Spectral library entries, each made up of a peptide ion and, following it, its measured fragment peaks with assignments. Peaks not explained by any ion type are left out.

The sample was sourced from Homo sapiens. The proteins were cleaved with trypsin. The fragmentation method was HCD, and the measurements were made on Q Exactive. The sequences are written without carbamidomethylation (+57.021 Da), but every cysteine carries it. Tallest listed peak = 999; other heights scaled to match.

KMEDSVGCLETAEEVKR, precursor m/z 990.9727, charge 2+
[175.120, 635] (y1)
[260.142, 79] (b2)
[303.214, 191] (y2)
[389.188, 204] (b3)
[402.284, 193] (y3)
[504.211, 700] (b4)
[531.326, 207] (y4)
[573.234, 95] (b5-H2O)
[591.249, 116] (b5)
[660.371, 141] (y5)
[662.318, 104] (a6)
[672.306, 172] (b6-H2O)
[690.314, 633] (b6)
[731.416, 101] (y6)
[832.456, 297] (y7)
[926.922, 158] (y16++)
[961.495, 259] (y8)
[981.971, 251] (prec-H2O++)
[982.465, 409] (prec-NH3++)
[1020.447, 124] (b9)
[1074.578, 210] (y9)
[1149.493, 236] (b10)
[1234.609, 231] (y10)
[1291.629, 999] (y11)
[1390.705, 273] (y12)
[1477.722, 479] (y13)
[1592.775, 145] (y14)
[1721.805, 68] (y15)
Reliability: 99%

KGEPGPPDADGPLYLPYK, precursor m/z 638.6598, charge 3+
[127.087, 96] (int(PG-CO))
[129.103, 118] (y1-H2O)
[130.086, 55] (y1-NH3)
[136.076, 216] (Imm-Y)
[147.113, 152] (y1)
[155.082, 139] (int(PG))
[183.149, 130] (int(PL-CO))
[211.145, 86] (int(PL))
[213.087, 39] (int(PD))
[233.129, 113] (int(PY-CO))
[252.134, 39] (int(PGP))
[261.125, 114] (int(PY))
[268.166, 50] (int(GPL))
[283.651, 67] (b6++)
[284.124, 42] (int(GEP))
[297.156, 64] (b3-H2O)
[310.140, 91] (int(PPD))
[310.177, 127] (y2)
[315.167, 419] (b3)
[374.207, 75] (int(PLY))
[389.220, 47] (y3-H2O)
[399.152, 57] (int(PDAD))
[407.229, 999] (y3)
[412.219, 45] (b4)
[447.260, 273] (y7++)
[451.232, 51] (b5-H2O)
[464.216, 113] (int(PGPPD))
[469.241, 549] (b5)
[475.772, 37] (y8++)
[487.291, 36] (int(PLYL))
[496.202, 78] (int(PPDAD))
[511.236, 52] (b11++)
[520.313, 339] (y4)
[553.227, 43] (int(PPDADG))
[559.764, 46] (b12++)
[560.263, 52] (b12++ isotope)
[566.295, 165] (b6)
[683.377, 483] (y5)
[778.372, 274] (b8)
[796.461, 265] (y6)
[849.411, 121] (b9)
[893.514, 262] (y7)
[950.539, 183] (y8)
[964.440, 187] (b10)
[1003.446, 70] (b11-H2O)
[1021.458, 314] (b11)
[1065.562, 123] (y9)
[1213.577, 60] (b13-H2O)
[1231.596, 59] (b13)
[1330.666, 41] (y12-H2O)
[1348.675, 43] (y12)
Reliability: 99%